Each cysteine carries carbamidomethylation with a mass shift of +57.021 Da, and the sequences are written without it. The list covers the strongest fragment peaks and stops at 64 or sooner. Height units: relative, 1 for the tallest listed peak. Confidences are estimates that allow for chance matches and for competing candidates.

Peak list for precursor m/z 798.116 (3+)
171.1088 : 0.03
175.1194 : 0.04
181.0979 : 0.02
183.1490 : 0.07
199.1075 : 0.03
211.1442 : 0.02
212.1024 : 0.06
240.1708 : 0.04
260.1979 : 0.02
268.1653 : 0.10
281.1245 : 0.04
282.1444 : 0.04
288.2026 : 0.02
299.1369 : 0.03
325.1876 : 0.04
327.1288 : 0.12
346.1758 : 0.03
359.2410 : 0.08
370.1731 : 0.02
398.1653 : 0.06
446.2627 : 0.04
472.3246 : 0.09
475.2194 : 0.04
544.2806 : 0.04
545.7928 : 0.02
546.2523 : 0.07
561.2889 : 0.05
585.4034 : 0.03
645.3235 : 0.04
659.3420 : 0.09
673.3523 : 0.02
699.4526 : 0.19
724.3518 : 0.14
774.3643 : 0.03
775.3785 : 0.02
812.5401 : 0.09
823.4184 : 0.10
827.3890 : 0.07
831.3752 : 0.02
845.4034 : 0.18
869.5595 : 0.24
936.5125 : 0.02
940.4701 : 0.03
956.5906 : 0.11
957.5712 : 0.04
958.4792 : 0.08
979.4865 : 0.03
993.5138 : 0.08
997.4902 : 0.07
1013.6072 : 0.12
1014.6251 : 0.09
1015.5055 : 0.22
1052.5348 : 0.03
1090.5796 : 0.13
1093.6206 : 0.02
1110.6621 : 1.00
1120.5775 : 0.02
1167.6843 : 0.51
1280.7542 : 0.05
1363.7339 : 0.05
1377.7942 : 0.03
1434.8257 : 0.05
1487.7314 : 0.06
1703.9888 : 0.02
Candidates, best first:
* PTTPFTEAIGPLGPGSGINILALR - 99%
Mods: none; Monoisotopic mass: 2391.3162 Da; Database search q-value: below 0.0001; Source protein: Sugar phosphate phosphatase (SMACR_08203, A0A8S8ZD29); Neutral mass: 2391.326 Da; Order not shown by the fragments: P1-T2, T3-F5
Assignments:
  175.1194 y1
  181.0979 b2-H2O
  183.1490 int PL-CO
  199.1075 b2
  211.1442 int PL
  212.1024 int GPG
  268.1653 int IGP
  282.1444 b3-H2O
  288.2026 y2
  299.1369 int GPGS
  325.1876 int GPLG
  346.1758 int TPF
  359.2410 y3
  472.3246 y4
  475.2194 int PFTE
  544.2806 b5
  546.2523 int PFTEA
  585.4034 y5
  645.3235 b6
  659.3420 int PFTEAI
  699.4526 y6
  774.3643 b7
  812.5401 y7
  827.3890 b8-H2O
  845.4034 b8
  869.5595 y8
  940.4701 b9-H2O
  956.5906 y9
  958.4792 b9
  997.4902 b10-H2O
  1013.6072 y10
  1015.5055 b10
  1093.6206 y11-NH3
  1110.6621 y11
  1167.6843 y12
  1280.7542 y13
  1377.7942 y14
  1434.8257 y15

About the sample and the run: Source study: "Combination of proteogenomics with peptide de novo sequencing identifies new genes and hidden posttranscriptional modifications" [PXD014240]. Sampled organism(s): Sordaria macrospora. The sample: strain: R19027 (wild type); genotype: wild type; genome: PRJNA391581; material: mycelium; time: 7 days; medium: BMM liquid medium; method: trypsin digestion, pH 8. Proteins were cut into peptides with trypsin.